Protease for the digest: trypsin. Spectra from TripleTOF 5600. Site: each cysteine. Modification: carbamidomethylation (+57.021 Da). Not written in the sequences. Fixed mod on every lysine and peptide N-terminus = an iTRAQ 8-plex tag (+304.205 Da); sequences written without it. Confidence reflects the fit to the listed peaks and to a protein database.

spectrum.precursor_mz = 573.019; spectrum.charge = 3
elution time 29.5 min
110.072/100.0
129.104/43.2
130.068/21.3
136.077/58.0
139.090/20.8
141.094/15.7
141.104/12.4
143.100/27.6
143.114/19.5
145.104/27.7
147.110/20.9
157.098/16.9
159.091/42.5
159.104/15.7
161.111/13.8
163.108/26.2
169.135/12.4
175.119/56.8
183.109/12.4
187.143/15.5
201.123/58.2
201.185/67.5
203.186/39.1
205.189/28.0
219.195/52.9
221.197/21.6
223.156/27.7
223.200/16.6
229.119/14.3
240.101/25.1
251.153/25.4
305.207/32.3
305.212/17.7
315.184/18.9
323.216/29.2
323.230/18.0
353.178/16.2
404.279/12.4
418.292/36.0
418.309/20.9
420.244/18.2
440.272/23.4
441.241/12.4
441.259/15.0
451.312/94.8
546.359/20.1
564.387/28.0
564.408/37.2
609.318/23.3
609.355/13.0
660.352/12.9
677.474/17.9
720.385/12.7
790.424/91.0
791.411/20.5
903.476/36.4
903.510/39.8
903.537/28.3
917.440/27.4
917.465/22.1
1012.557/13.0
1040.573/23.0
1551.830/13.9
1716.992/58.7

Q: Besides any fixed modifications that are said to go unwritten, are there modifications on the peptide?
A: No reportable modification.

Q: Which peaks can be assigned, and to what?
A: y1 +K (451.312) | y2 +L (564.408) | y3 +I (677.474) | b1 +L (418.292) | b2 +Q (546.359) | b4 +ED (790.424) | b5 +L (903.510) | b6 +H (1040.573) | imm(H) (110.072) | intact tag (305.212)

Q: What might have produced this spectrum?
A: LQEDLHILK [very strong, 99%]

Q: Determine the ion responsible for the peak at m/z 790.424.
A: m/z 790.424 is identified as b4, representing the first 4 residues (LQED), charge 1+.